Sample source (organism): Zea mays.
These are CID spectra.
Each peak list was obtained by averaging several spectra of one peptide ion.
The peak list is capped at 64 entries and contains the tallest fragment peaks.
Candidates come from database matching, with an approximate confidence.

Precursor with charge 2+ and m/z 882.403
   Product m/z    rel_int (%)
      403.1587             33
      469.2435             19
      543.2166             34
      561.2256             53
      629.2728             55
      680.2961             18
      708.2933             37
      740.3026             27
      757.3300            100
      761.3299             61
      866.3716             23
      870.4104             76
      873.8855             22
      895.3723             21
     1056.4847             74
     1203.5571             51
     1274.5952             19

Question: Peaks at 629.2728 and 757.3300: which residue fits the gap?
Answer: The match is glutamine (Q): gap 128.0572, residue mass 128.0586.

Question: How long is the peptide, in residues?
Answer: 14 residues long.

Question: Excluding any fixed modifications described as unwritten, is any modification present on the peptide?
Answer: Yes: carbamidomethylation on C3 and carbamidomethylation on C10.

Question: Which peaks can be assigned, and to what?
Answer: 403.1587: b_3; 469.2435: y_4; 543.2166: b_5-18; 561.2256: b_5; 629.2728: y_5; 680.2961: a_6; 708.2933: b_6; 740.3026: y_6-17; 757.3300: y_6; 761.3299: y_12^2+; 870.4104: y_7; 873.8855: precursor-17^2+; 1056.4847: y_8; 1203.5571: y_9; 1274.5952: y_10

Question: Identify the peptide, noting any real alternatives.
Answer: LEC[Carbamidomethyl]SAFWIQC[Carbamidomethyl]GHQK
Match probability: 0.99

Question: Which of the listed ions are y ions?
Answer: y4, y5, y6, y7, y8, y9, y10 and y12.

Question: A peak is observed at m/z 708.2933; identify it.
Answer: m/z 708.2933 is identified as b_6, representing the first 6 residues (LECSAF), charge 1+.